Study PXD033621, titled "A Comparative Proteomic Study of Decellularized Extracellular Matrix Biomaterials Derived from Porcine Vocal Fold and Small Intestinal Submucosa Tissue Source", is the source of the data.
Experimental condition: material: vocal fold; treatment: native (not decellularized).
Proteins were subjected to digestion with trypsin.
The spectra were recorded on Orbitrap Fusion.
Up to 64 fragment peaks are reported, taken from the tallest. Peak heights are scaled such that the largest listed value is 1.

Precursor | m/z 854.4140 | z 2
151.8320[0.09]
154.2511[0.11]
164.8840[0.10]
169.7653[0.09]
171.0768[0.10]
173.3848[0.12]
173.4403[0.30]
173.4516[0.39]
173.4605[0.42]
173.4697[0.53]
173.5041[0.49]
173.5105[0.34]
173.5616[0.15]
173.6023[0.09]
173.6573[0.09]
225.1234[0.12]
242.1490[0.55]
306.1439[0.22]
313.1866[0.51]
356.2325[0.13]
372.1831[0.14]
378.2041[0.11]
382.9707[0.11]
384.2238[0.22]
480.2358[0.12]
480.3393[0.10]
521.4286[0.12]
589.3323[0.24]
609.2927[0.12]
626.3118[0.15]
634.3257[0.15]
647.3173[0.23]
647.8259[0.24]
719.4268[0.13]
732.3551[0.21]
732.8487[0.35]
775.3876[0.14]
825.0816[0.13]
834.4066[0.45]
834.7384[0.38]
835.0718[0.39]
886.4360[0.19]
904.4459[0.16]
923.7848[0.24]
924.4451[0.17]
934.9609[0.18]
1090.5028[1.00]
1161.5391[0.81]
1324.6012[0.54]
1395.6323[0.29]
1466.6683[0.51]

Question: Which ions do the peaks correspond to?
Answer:
ion	m/z
y5	589.3323
y7 +AD	775.3876
y8 +E	904.4459
y10 +GE	1090.5028
y11 +A	1161.5391
y12 +Y	1324.6012
y13 +A	1395.6323
y14 +A	1466.6683
b2 +LQ	242.1490
b3 +A	313.1866
b4 +A	384.2238
y3-17	372.1831
y8-18	886.4360
b2-17	225.1234
int AAY	306.1439

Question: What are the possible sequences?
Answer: LQAAYAGEEADSIQNK (0.99)

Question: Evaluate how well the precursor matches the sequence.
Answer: The m/z should be 854.4128 in theory, so the error is +1.3 ppm.

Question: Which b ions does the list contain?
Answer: b2, b3 and b4.

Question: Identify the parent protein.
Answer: Spectrin beta chain (SPTB, A0A4X1UEV8), residues 1966 to 1981; the same sequence is also encoded elsewhere (other genes: 4).

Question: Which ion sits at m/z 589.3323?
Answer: m/z 589.3323 is assigned as y5, that is, the last 5 residues (SIQNK), charge 1+.